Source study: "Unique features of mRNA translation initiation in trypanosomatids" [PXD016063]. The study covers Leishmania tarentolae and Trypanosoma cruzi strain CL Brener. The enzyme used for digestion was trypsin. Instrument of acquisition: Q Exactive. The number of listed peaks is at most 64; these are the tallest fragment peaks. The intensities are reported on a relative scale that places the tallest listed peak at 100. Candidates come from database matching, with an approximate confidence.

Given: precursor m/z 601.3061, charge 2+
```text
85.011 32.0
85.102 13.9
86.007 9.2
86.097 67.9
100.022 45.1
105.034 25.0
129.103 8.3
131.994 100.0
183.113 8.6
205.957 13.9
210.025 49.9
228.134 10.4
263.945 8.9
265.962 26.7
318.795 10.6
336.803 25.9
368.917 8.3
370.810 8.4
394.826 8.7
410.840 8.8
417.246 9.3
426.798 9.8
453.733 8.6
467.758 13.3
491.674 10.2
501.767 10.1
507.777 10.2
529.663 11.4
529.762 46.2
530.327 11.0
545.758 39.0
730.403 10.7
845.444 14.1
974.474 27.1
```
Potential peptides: {"LNEDEALLER": "secure, 99%"}
Modified residues: none; Chemical formula: C50H84N14O20; Theoretical neutral mass: 1200.5986 Da; Explained intensity: 21%; Bond coverage: 5 of 9; Measured neutral mass: 1200.598 Da
Peak assignments: 86.10 (L/I immonium), 974.47 (y8), 845.44 (y7), 530.33 (y4), 730.40 (y6), 228.13 (b2), 417.25 (y3)